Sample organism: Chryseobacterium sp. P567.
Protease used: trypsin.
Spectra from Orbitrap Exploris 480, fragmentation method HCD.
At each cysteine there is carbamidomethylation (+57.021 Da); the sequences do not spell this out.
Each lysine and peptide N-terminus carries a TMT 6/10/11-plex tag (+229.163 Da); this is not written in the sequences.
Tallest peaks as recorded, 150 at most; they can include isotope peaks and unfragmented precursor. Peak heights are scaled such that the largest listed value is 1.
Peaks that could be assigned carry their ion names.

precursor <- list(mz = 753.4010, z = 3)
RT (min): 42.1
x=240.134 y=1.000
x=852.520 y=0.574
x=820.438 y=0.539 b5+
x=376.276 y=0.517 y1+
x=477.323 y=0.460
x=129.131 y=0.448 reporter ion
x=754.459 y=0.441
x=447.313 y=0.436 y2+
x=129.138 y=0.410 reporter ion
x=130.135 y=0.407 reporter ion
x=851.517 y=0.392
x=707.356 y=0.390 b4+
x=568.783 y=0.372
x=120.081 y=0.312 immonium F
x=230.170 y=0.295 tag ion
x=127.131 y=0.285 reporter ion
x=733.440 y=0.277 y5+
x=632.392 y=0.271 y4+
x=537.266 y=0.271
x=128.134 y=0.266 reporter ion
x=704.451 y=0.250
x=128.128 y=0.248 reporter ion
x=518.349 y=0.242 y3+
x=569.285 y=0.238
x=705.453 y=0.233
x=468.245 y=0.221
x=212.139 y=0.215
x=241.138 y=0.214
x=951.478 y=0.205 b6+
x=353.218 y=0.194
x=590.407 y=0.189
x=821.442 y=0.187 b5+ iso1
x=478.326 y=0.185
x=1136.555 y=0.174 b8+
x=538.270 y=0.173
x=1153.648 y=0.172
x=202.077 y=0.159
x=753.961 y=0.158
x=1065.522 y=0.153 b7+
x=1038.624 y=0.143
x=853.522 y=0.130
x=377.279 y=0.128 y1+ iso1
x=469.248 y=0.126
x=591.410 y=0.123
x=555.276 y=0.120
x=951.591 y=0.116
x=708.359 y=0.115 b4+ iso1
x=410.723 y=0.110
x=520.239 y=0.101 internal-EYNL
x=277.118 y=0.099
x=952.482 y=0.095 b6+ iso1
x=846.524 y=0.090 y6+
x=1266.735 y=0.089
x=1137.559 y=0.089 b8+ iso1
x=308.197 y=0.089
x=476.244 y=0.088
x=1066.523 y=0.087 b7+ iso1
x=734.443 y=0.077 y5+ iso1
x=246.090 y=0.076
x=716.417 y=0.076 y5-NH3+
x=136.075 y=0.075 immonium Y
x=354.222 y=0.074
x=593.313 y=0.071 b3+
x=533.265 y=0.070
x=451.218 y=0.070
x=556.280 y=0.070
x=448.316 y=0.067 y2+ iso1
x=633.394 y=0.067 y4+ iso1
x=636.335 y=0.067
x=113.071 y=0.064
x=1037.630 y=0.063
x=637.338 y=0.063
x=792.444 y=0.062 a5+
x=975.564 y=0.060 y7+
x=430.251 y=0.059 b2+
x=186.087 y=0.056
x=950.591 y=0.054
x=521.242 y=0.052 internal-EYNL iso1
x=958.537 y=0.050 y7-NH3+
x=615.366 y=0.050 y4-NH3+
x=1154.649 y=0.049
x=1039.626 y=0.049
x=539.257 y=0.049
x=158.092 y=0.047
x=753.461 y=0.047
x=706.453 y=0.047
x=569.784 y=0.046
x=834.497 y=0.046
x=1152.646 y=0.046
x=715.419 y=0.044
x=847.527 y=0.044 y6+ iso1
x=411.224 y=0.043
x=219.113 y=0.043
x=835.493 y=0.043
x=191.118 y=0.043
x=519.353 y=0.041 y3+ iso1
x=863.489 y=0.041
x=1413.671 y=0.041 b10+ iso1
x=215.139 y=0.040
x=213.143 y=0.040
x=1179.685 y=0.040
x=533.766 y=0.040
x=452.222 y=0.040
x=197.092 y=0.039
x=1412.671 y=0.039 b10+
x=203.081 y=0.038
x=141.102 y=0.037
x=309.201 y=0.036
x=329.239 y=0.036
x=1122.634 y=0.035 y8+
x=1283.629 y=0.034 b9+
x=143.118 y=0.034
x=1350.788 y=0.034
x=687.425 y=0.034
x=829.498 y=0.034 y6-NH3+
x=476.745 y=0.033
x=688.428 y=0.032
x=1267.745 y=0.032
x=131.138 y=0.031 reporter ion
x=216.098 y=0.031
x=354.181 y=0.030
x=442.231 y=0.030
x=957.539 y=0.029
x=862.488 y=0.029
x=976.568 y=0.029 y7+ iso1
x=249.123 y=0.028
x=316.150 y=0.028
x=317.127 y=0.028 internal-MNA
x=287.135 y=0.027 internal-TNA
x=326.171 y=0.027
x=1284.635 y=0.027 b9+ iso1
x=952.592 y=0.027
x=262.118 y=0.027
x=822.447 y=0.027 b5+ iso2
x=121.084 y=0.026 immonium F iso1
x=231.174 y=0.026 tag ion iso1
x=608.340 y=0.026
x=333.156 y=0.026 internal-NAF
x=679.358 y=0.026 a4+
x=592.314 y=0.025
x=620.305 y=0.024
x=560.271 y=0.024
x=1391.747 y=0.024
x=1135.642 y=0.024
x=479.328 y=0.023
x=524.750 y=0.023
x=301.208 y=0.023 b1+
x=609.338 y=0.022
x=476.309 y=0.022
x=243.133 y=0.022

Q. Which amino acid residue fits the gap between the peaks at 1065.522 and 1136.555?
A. The observed gap, 71.033, agrees with the residue mass of alanine (A), 71.037.

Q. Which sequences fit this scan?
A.
  AEYNLMNAFELTNAAK [99%]

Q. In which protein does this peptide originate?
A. Efflux transporter outer membrane subunit (AOB46_11235, A0A0N0IWC8, Chryseobacterium indologenes), residues 298 to 313.